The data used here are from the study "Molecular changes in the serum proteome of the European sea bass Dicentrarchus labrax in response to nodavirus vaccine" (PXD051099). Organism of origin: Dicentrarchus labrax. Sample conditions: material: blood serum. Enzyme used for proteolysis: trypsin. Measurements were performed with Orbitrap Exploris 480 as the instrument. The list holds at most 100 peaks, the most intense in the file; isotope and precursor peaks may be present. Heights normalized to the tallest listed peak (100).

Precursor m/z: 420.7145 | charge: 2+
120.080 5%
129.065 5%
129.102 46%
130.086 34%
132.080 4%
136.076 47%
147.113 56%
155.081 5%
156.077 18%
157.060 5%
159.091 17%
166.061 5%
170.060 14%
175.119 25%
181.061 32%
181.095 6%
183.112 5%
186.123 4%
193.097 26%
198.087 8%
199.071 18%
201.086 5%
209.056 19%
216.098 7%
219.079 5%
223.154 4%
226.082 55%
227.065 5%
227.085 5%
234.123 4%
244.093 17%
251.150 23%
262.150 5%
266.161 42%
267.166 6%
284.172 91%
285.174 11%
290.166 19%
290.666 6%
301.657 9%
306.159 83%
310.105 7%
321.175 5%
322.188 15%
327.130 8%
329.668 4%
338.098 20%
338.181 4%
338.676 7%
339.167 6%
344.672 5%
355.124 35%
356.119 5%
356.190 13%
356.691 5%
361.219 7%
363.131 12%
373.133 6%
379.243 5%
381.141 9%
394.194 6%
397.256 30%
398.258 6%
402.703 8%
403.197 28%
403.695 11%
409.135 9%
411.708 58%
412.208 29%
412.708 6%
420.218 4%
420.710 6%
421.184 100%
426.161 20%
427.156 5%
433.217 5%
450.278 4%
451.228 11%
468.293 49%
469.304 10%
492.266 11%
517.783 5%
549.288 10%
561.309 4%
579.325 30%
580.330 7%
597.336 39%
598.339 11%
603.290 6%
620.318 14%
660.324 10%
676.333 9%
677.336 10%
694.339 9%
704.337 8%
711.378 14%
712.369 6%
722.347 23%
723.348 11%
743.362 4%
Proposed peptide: ENEAIHK - 99%
Modifications: none
Chemical formula: C35H57N11O13
Mass error: +0.9 ppm
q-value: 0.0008
Neutral mass: 839.414 Da
Order not fixed by the main ion series: none
Annotated peaks:
ion	m/z
y1-H2O+	129.10
y1-NH3+	130.09
y1+	147.11
int. EA	201.09
a2+	216.10
int. IH-CO	223.15
b2-H2O+	226.08
b2-NH3+	227.07
b2-H2O+ isotope	227.09
b2+	244.09
int. IH	251.15
y2-H2O+	266.16
y2-H2O+ isotope	267.17
y2+	284.17
y2+ isotope	285.17
y5-H2O++	290.17
y5-H2O++ isotope	290.67
int. AIH	322.19
b3-H2O+	355.12
y6++	356.19
y6++ isotope	356.69
b3+	373.13
y3-H2O+	379.24
y3+	397.26
y3+ isotope	398.26
precursor-H2O++	411.71
precursor-H2O++ isotope	412.21
precursor-H2O++ 2nd isotope	412.71
b4-H2O+	426.16
int. EAIH	451.23
y4+	468.29
y5-H2O+	579.33
y5-H2O+ isotope	580.33
y5+	597.34
y5+ isotope	598.34
y6+	711.38